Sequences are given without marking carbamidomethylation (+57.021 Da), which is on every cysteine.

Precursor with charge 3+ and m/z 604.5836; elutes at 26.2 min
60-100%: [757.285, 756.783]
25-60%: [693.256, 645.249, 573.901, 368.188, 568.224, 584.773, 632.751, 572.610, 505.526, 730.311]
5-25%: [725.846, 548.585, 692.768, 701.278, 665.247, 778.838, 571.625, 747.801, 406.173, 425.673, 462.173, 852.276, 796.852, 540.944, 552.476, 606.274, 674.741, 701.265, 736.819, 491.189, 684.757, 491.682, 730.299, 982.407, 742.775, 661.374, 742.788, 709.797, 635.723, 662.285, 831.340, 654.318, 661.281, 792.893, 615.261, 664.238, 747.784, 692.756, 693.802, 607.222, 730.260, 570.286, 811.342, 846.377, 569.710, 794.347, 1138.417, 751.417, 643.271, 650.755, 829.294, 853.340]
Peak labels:
661.281 → b6
491.682 → b9(2+)
607.222 → b12(2+)
635.723 → b13(2+)
664.238 → b14(2+)
692.756 → b15(2+)
756.783 → b16(2+)
643.271 → b6-H2O
730.311 → b7-H3PO4
1138.417 → b11-H2O
569.710 → b11-H2O(2+)
615.261 → b14-H3PO4(2+)
747.784 → b16-H2O(2+)
853.340 → b18-NH3(2+)
757.285 → b16(2+)+i
Best candidate: SHHAPMS[+79.9663]PGSSGGGGQPLA
Confidence in the match: 70%
Could also be: SHHAPMSPGS[+79.9663]SGGGGQPLA - 5%; something unlisted - 25%
Positional isomers that this scan does not fully resolve.

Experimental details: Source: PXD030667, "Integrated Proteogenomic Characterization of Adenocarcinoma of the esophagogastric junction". This sample is of Homo sapiens origin. The proteins underwent trypsin digestion. Mass spectrometer: autoflex.